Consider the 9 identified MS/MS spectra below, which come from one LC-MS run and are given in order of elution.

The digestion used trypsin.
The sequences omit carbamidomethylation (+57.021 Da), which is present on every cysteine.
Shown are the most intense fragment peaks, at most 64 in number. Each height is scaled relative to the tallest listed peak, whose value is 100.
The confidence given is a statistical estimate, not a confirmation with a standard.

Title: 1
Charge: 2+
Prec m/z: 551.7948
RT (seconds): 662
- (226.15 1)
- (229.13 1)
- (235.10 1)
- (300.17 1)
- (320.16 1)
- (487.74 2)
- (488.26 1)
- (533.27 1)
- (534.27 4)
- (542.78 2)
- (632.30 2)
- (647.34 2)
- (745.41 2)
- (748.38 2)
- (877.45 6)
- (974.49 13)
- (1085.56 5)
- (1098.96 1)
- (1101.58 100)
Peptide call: KPETLGSNTR (confident, 99%)
Mass error: -2.5 ppm | Share of listed intensity explained: 22% | Observed mass: 1101.575 Da
Peak assignments: 534.27: y5, 647.34: y6, 748.38: y7, 877.45: y8, 974.49: y9, 487.74: y9++, 226.15: b2, 542.78: p-H2O++

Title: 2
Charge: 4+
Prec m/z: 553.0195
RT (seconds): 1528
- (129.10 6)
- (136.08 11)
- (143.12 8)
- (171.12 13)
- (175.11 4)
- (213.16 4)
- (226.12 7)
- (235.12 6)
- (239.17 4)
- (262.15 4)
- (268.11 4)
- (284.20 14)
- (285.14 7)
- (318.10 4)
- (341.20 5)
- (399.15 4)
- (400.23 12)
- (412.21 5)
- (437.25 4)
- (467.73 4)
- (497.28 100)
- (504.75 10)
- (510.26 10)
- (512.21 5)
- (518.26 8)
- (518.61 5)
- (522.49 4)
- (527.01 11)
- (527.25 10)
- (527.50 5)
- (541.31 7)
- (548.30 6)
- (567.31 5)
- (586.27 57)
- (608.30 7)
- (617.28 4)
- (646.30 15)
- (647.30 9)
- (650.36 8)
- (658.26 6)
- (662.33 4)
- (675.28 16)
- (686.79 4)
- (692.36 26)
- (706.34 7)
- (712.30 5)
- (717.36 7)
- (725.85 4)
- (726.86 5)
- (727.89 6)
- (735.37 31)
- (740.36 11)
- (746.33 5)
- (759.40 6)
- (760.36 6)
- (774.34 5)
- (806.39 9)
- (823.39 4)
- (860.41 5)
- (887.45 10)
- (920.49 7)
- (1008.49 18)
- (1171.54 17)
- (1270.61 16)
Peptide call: TKVDSDITNEADGKPQTFDK (fairly confident, 90%)
Mass error: -2.6 ppm | Share of listed intensity explained: 14% | Observed mass: 2208.049 Da
Peak assignments: 510.26: y4, 735.37: y6, 920.49: y8, 518.26: y9++, 725.85: y13++, 646.30: b6, 759.40: b7, 129.10: y1-H2O, 717.36: y6-H2O

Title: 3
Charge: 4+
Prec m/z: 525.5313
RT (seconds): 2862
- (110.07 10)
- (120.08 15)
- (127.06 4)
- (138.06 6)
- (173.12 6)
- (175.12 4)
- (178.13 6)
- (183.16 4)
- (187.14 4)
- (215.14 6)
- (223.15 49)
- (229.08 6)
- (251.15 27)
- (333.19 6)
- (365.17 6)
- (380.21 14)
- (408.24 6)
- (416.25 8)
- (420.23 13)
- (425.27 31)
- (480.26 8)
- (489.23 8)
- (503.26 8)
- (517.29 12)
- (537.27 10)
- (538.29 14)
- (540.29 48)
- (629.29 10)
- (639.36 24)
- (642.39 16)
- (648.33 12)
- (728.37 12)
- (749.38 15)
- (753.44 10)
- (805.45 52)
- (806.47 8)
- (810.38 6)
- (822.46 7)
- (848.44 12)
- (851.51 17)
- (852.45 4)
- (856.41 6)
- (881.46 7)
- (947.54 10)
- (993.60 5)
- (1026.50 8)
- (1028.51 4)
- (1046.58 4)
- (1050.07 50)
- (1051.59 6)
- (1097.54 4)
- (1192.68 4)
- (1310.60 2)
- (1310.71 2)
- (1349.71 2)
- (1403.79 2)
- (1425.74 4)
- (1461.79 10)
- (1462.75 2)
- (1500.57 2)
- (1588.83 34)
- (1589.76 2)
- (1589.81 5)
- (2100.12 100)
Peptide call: HIFLGQGDHTLGALVDHLR (fairly confident, 90%)
Mass error: -5.3 ppm | Share of listed intensity explained: 41% | Observed mass: 2098.096 Da
Peak assignments: 175.12: y1, 425.27: y3, 540.29: y4, 639.36: y5, 993.60: y9, 1588.83: y15, 251.15: b2, 503.26: b9++, 408.24: y3-NH3, 806.47: y7-NH3, 380.21: b3-H2O, 223.15: a2, 1050.07: p++, 110.07: imm(H), 120.08: imm(F)

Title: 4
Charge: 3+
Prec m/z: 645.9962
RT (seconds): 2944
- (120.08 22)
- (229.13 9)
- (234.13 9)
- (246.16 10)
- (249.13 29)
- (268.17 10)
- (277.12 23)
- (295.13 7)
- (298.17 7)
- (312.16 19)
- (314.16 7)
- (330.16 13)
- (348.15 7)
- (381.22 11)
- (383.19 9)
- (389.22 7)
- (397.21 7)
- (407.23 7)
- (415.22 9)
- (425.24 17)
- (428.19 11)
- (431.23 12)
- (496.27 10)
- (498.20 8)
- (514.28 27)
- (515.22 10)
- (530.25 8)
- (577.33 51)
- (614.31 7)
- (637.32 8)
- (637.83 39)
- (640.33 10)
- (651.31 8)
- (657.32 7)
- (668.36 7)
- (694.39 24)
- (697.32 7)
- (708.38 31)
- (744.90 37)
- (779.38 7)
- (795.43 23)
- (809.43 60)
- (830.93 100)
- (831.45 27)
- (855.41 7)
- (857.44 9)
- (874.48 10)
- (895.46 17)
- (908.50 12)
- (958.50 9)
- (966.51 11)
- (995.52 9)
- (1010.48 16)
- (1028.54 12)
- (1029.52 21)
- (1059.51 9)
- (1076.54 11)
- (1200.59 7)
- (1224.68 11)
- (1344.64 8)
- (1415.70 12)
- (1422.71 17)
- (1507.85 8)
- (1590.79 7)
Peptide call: EVTLAPGASDSVTMPVAYK (confident, 99%)
Mass error: +0.4 ppm | Share of listed intensity explained: 33% | Observed mass: 1934.967 Da
Peak assignments: 381.22: y3, 577.33: y5, 708.38: y6, 809.43: y7, 908.50: y8, 995.52: y9, 1422.71: y14, 330.16: b3, 514.28: b5, 668.36: b7, 895.46: y18-NH3++, 312.16: b3-H2O, 425.24: b4-H2O, 496.27: b5-H2O, 1010.48: b11-H2O, 640.33: p-NH3+++, 268.17: internal PVA

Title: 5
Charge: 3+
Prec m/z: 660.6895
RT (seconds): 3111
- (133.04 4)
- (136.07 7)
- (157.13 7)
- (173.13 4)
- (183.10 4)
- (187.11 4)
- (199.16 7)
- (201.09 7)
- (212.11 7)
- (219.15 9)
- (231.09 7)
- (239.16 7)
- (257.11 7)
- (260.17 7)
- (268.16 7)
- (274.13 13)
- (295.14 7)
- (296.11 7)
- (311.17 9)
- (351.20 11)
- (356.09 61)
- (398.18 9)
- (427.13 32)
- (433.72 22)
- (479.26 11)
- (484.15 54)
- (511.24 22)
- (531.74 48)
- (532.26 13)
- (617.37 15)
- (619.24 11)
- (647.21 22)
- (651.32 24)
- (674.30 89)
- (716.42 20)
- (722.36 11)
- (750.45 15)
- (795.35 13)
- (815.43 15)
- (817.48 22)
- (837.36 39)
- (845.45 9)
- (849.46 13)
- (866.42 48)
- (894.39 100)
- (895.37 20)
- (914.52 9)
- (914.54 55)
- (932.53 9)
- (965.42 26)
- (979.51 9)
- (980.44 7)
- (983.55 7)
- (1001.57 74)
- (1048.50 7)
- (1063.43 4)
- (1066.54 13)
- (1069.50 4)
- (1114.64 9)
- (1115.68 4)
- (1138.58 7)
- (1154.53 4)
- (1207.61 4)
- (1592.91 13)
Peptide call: LCNPPVNAISPTVITEVR (fairly confident, 90%)
Mass error: -2.2 ppm | Share of listed intensity explained: 22% | Observed mass: 1979.047 Da
Peak assignments: 617.37: y5, 716.42: y6, 817.48: y7, 914.52: y8, 1001.57: y9, 1114.64: y10, 1592.91: y15, 866.42: b8, 979.51: b9, 1066.54: b10, 983.55: y9-H2O, 845.45: y16-NH3++, 479.26: internal PPVNA

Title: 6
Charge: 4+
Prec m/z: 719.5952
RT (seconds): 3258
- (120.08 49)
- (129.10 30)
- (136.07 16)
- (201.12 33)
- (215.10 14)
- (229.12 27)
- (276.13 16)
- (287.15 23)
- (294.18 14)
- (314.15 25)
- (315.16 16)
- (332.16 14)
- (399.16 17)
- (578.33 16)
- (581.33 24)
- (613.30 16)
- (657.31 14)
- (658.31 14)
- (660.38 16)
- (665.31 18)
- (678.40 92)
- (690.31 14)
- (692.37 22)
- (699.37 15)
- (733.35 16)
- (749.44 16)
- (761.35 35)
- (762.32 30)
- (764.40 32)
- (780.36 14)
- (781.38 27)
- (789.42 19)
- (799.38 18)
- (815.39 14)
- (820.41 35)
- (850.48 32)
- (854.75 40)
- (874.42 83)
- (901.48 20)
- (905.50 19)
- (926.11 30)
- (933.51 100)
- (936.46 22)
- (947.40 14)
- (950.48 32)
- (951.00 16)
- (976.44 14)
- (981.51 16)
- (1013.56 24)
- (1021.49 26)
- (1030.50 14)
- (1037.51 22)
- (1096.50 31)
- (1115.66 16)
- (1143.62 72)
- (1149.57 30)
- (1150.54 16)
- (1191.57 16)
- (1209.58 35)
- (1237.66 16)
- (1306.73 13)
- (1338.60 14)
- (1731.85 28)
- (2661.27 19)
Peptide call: VDVYTTHCPAGTSVQNMLHWGQVFK (fairly confident, 90%)
Mass error: -2.2 ppm | Share of listed intensity explained: 27% | Observed mass: 2874.352 Da
Peak assignments: 294.18: y2, 578.33: y5, 764.40: y6, 901.48: y7, 1731.85: y15, 950.48: y17++, 1030.50: y18++, 1149.57: y20++, 854.75: y22+++, 2661.27: y23, 926.11: y24+++, 215.10: b2, 129.10: y1-H2O, 1021.49: y18-H2O++, 1191.57: y21-NH3++, 315.16: internal SVQ, 120.08: imm(F), 136.07: imm(Y)

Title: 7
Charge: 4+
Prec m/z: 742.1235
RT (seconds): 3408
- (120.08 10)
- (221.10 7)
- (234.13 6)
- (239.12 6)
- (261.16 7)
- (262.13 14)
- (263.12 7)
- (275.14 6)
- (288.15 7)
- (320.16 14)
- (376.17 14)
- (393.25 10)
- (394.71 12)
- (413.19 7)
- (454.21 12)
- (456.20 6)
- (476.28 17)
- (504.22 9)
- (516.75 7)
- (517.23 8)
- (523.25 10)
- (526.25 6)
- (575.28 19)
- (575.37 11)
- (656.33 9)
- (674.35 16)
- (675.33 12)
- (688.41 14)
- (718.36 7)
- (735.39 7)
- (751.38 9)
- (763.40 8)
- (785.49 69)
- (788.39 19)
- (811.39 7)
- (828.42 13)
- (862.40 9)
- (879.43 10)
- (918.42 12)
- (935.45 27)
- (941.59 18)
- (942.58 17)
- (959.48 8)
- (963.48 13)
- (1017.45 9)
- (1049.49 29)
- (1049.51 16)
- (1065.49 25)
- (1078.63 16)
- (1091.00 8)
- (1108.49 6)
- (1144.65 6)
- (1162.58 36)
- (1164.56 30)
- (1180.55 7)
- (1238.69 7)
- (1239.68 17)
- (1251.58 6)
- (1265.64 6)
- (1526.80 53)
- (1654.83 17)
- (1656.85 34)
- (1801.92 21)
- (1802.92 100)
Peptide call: THHQAVNFNIFEGM[+15.9949]VCHGVPVVTISR (fairly confident, 90%)
Mass error: +5.5 ppm | Share of listed intensity explained: 27% | Observed mass: 2964.465 Da
Peak assignments: 476.28: y4, 1656.85: y15, 239.12: b2, 376.17: b3, 504.22: b4, 575.28: b5, 674.35: b6, 788.39: b7, 935.45: b8, 1049.49: b9, 1162.58: b10, 656.33: b6-H2O, 918.42: b8-NH3, 862.40: b15-H2O++, 120.08: imm(F)

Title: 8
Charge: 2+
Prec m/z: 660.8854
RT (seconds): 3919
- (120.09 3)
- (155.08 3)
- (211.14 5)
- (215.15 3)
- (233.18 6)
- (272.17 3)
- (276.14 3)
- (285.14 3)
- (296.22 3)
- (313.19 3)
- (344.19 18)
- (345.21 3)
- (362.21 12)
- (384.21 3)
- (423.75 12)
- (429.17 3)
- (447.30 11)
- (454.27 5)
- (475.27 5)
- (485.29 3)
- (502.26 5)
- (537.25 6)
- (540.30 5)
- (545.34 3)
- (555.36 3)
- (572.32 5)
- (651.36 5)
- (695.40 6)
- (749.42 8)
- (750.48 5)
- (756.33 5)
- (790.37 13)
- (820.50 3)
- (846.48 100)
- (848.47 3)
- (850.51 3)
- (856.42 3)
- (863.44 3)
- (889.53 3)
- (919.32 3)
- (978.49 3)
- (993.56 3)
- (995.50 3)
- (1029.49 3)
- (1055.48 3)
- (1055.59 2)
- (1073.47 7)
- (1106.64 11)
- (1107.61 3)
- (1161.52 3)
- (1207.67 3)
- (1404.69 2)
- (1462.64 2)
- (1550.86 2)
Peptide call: LTFIPGFIGSLR (confident, 99%)
Mass error: -3.0 ppm | Share of listed intensity explained: 50% | Observed mass: 1319.756 Da
Peak assignments: 545.34: y5, 749.42: y7, 846.48: y8, 423.75: y8++, 1106.64: y10, 1207.67: y11, 362.21: b3, 889.53: b8, 344.19: b3-H2O, 155.08: internal PG

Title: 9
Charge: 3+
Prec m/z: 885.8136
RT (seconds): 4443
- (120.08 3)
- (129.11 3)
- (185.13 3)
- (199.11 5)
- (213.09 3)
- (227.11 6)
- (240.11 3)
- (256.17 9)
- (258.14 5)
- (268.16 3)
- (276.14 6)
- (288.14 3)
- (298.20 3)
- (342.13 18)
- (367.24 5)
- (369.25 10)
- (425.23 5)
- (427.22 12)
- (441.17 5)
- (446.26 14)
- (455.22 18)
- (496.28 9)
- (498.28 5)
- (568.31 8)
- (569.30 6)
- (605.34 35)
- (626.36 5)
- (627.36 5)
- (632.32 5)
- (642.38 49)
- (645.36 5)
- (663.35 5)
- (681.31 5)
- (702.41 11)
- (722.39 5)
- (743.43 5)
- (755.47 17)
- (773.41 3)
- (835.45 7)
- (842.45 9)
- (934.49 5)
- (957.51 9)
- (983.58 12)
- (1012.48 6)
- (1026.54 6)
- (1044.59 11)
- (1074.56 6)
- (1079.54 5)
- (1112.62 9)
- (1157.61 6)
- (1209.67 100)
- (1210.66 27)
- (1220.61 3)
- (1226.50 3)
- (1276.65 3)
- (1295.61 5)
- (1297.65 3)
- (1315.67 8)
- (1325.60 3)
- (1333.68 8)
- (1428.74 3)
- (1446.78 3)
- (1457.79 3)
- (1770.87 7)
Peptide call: AIALLEQFASMTGIPEDIIPVAVEK (confident, 99%)
Mass error: -1.9 ppm | Share of listed intensity explained: 60% | Observed mass: 2654.419 Da
Peak assignments: 446.26: y4, 642.38: y6, 755.47: y7, 983.58: y9, 1112.62: y10, 1209.67: y11, 605.34: y11++, 185.13: b2, 256.17: b3, 369.25: b4, 1044.59: b10, 1276.65: b12, 1333.68: b13, 1446.78: b14, 722.39: b7-NH3, 1157.61: b11-H2O, 1315.67: b13-H2O, 1428.74: b14-H2O, 1770.87: b17-NH3, 342.13: internal PED, 367.24: internal PVAV, 455.22: internal IPED, 120.08: imm(F)